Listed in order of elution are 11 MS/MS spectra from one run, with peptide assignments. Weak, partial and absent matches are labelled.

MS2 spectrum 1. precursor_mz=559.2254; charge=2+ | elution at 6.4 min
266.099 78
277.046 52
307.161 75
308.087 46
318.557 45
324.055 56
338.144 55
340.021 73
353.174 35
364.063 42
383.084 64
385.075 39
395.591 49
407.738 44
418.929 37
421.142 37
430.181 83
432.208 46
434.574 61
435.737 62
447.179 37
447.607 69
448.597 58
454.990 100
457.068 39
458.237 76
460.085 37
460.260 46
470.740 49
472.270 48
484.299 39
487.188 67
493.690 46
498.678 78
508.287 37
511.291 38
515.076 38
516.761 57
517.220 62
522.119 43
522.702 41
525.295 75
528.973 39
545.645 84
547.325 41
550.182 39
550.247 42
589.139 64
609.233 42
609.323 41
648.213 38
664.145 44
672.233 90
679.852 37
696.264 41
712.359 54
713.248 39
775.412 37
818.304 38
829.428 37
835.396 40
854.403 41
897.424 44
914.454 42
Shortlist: unassigned

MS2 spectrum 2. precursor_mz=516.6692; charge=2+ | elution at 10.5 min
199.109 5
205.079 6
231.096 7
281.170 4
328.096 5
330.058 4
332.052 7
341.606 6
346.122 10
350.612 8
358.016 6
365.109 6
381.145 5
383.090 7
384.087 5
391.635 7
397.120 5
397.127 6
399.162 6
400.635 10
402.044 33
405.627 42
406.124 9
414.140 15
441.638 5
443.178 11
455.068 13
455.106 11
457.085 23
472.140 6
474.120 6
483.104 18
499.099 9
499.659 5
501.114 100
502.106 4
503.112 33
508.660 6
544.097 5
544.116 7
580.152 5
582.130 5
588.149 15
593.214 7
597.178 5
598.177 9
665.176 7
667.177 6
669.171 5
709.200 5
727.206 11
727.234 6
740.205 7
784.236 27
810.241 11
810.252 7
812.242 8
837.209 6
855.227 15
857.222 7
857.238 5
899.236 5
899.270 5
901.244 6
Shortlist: no reliable match

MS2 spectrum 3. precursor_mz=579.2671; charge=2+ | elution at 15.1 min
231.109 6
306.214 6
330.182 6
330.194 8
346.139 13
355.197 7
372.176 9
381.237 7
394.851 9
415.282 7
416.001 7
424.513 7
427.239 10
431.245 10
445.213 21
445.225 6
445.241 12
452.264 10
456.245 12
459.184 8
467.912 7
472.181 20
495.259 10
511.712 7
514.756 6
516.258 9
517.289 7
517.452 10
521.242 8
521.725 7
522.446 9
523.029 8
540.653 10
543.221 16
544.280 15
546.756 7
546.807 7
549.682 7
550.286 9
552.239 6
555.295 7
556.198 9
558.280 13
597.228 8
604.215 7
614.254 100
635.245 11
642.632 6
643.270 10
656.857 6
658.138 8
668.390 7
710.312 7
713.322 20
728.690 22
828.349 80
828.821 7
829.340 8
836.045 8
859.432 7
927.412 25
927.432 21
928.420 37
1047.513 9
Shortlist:
- VMVDVAADNSH	0.98
Mods: none; Theoretical neutral mass: 1156.5183 Da; Explained intensity: 38%; Cleavages seen: 6 of 10; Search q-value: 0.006; From protein: Protein disulfide-isomerase A2 (Pdia2, D3Z6P0); Protein positions: 314-324; Residues the ladder does not order: V1-M2, D8-H11
Interpreted peaks: b3 (330.182), b4 (445.213), y4 (472.181), y5 (543.221), b5 (544.280), y6-NH3 (597.228), y6 (614.254), y7 (713.322), y8 (828.349), y9 (927.412)

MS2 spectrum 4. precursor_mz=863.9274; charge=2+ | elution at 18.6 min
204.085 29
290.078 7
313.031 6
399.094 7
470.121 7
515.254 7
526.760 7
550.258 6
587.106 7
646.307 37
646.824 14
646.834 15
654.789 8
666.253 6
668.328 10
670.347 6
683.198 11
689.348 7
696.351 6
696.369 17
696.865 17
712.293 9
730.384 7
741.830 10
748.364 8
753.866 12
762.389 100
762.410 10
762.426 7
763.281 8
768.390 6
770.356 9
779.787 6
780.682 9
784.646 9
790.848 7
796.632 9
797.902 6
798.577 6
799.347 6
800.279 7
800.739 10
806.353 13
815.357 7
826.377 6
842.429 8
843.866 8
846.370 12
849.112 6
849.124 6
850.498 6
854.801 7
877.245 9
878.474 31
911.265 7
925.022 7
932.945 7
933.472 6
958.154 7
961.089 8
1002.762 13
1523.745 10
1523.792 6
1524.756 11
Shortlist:
- GERGRTGPAGAAGARGNDG	0.35
Interpreted peaks: b7-H2O (696.351), y17-NH3²⁺ (762.389), y9-H2O (770.356), y17-NH3 (1523.745), y17-NH3 M+1 (1524.756)

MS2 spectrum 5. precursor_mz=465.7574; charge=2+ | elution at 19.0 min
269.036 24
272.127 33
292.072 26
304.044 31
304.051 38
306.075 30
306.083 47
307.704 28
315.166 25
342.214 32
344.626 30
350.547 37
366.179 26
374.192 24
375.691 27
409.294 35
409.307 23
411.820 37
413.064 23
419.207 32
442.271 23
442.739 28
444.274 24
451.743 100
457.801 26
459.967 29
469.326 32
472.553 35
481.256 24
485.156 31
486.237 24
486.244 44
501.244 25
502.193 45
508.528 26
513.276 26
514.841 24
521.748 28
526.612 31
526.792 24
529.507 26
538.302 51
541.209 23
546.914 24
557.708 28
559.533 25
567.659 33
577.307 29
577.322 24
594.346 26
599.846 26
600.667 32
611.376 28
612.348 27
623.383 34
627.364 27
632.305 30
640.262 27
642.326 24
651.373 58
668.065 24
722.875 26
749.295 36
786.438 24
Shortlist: no confident match

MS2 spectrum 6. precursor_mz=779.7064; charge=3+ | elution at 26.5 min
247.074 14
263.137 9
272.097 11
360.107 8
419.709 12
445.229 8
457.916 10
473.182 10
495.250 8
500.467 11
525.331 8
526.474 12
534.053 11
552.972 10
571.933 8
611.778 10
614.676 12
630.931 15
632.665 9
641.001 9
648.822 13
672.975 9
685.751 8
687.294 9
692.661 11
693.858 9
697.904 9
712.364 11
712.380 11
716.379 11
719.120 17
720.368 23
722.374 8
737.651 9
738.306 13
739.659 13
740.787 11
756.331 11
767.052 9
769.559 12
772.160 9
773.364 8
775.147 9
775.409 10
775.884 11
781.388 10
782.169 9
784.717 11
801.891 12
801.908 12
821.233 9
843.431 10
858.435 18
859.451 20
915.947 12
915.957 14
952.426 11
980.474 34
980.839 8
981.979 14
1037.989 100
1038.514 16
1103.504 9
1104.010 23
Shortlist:
- VGSLKNEDTPNRQYLDEDML	0.90
Mods: none; Theoretical neutral mass: 2336.0954 Da; Explained intensity: 27%; Cleavages seen: 8 of 19; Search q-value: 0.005; From protein: Secretogranin-2 (Scg2, Q03517); Protein positions: 571-590; Residues the ladder does not order: V1-D8, T9-Q13
Interpreted peaks: internal DED (360.107), b13²⁺ (720.368), b14²⁺ (801.891), b8 (843.431), b15²⁺ (858.435), b16²⁺ (915.957), b17²⁺ (980.474), b18²⁺ (1037.989), b19²⁺ (1103.504)

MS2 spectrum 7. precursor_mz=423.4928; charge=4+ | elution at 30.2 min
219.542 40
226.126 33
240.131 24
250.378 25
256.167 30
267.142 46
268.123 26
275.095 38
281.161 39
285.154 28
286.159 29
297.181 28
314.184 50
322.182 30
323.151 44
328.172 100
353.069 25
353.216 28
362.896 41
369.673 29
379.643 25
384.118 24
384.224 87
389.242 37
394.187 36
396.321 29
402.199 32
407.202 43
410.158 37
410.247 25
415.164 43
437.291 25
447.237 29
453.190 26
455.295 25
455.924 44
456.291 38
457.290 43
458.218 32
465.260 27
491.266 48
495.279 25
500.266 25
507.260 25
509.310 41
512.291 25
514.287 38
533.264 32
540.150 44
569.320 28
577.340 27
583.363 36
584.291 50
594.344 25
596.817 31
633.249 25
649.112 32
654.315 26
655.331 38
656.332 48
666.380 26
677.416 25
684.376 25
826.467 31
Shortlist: no confident match

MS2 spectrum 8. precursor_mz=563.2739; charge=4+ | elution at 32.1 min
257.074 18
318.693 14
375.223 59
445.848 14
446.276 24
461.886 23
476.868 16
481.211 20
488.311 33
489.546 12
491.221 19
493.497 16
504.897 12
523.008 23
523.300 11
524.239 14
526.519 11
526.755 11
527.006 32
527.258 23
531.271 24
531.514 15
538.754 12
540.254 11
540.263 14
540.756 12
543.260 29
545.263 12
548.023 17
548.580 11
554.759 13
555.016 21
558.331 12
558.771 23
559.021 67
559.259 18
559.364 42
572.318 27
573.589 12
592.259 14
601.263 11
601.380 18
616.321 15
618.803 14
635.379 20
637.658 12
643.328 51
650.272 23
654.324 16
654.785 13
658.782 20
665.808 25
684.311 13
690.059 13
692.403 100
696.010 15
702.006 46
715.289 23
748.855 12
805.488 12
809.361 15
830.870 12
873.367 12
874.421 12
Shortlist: none found

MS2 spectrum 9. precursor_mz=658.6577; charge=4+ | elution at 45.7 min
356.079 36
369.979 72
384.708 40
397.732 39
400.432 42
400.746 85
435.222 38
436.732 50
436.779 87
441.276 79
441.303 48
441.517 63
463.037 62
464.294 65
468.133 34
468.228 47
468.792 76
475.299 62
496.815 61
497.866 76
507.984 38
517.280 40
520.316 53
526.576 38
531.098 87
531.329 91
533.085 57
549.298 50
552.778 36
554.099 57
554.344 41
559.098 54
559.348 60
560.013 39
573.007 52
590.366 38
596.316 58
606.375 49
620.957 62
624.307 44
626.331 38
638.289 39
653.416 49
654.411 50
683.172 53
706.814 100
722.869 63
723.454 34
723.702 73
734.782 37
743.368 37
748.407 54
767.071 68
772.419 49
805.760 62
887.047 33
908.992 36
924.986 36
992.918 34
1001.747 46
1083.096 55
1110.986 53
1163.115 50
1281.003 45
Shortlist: no reliable match

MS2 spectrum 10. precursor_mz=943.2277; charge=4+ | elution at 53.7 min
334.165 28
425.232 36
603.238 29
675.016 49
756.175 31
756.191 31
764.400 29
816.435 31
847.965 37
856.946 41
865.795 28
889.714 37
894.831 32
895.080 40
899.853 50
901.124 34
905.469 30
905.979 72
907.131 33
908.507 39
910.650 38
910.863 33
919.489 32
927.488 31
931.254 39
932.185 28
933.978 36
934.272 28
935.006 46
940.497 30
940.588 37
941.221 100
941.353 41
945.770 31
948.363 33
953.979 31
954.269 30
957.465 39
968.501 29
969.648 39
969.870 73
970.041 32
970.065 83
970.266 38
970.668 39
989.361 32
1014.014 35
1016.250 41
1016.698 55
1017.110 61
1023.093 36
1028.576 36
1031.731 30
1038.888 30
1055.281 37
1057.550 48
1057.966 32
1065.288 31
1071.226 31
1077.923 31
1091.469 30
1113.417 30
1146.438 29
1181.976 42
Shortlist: no peptide assigned

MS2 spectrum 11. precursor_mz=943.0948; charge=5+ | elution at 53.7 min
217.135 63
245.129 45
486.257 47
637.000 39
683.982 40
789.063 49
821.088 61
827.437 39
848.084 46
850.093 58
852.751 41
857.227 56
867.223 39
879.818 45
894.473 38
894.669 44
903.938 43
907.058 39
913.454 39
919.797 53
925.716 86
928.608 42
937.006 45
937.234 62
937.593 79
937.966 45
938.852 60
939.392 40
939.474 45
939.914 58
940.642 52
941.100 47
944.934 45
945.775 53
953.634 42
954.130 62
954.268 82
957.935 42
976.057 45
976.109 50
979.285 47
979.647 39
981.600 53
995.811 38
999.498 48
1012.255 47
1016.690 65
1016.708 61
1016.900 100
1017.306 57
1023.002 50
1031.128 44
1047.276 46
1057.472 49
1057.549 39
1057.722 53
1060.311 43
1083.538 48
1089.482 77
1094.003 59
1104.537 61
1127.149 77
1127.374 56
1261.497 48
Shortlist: none found

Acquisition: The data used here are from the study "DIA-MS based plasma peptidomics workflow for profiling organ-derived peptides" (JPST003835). The biological source of the sample is Mus musculus. Experimental condition: material: pancreas; extract: endogenous peptide extract. Measurement was carried out with no protease digestion. Analysis was carried out on timsTOF HT.